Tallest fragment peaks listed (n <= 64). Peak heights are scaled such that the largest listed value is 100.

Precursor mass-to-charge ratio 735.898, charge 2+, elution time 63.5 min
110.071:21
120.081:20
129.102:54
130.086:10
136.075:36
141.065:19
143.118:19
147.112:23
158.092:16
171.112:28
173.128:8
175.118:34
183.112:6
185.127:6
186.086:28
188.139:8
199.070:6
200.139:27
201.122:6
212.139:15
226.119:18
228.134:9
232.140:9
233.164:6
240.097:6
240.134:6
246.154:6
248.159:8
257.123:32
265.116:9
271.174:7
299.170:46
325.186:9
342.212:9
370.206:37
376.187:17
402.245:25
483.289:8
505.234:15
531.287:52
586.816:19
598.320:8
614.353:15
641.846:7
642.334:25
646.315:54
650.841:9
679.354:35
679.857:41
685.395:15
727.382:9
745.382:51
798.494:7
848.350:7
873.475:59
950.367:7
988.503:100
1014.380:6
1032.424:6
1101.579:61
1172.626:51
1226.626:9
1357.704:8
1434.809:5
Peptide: IGQALDKVDEAVGR
Probability correct: 0.99
PTMs: none
Chemical formula: C62H107N19O22
Calculated monoisotopic mass: 1469.7838 Da
Bonds covered: 12 of 13
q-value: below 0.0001
Protein: ENPP1_3 (MEDL_11298, A0A8S3QI48)
Protein's organism: Mytilus edulis
What each peak is: {"175.118": "y1", "232.140": "y2", "402.245": "y4", "531.287": "y5", "646.315": "y6", "745.382": "y7", "873.475": "y8", "988.503": "y9", "1101.579": "y10", "1172.626": "y11", "586.816": "y11^2", "650.841": "y12^2", "1357.704": "y13", "679.354": "y13^2", "171.112": "b2", "299.170": "b3", "370.206": "b4", "483.289": "b5", "598.320": "b6", "158.092": "y1-NH3", "641.846": "y12-H2O^2", "642.334": "y12-NH3^2", "143.118": "a2", "271.174": "a3", "342.212": "a4", "727.382": "parent-NH3^2", "185.127": "int(AL)", "186.086": "int(GQ)", "228.134": "int(AVG)", "257.123": "int(GQA)", "679.857": "y13^2 13C"}

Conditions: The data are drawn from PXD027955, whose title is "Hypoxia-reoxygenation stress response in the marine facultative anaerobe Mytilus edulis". This sample is of Mytilus edulis origin. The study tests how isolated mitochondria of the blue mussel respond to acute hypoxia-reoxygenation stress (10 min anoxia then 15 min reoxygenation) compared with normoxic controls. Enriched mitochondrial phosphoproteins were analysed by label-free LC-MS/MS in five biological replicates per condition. The digest was prepared with trypsin. Acquisition was done on Q Exactive.